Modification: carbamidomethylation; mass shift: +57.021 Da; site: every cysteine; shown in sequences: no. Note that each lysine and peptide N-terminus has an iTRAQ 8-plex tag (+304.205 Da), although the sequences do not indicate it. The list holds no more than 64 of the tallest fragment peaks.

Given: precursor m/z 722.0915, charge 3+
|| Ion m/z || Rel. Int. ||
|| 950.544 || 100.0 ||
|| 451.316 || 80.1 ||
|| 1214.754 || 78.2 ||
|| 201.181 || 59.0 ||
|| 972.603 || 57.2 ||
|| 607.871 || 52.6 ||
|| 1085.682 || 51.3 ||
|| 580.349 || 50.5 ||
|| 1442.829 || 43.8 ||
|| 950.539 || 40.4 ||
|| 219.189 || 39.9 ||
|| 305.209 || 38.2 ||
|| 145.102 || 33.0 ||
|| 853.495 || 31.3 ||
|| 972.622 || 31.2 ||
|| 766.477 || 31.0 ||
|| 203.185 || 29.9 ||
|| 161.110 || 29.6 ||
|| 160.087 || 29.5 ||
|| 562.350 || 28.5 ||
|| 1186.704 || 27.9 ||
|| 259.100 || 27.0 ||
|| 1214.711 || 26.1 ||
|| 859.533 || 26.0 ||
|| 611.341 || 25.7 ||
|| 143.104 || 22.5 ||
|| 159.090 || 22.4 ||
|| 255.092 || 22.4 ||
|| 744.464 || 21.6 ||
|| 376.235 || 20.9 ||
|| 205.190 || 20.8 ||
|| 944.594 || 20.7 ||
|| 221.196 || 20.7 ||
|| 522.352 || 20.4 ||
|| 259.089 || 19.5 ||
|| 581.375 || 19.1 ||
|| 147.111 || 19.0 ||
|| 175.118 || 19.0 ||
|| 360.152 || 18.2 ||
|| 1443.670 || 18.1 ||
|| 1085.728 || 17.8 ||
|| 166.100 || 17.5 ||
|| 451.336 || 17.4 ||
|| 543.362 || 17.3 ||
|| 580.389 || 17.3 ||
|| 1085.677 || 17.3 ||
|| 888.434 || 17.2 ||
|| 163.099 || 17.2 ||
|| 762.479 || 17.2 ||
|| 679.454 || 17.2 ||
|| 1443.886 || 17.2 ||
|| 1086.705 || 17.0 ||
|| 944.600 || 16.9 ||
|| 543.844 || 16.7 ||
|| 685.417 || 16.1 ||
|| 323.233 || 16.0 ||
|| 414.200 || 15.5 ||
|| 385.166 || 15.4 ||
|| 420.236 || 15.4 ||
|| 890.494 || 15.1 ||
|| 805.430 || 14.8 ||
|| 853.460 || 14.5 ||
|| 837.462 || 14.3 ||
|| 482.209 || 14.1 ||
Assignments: y1 = 451.316, y5 = 853.495, y6 = 950.544, b4 = 762.479, b5 = 859.533, b6 = 972.622, b7 = 1085.682, b7++ = 543.362, b8 = 1214.754, b8++ = 607.871, y2-H2O = 562.350, b4-H2O = 744.464
Proposed peptide: RITSPLLEPSSVEK, 99%
Monoisotopic mass: 2163.2724 Da | Precursor mass error: -9.1 ppm | Matched intensity: 30% | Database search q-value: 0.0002 | Residues whose order the peaks leave open: R1-S4, S10-E13

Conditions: Species: Arachis hypogaea. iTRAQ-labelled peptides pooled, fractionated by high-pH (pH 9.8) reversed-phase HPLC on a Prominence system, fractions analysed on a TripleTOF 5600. Conditions of this sample: run type: fraction series; material: shell; extract: high-pH reversed-phase peptide fraction; itraq channels: mixed treatment conditions. Cleavage enzyme: trypsin. Mass spectrometer: TripleTOF 5600.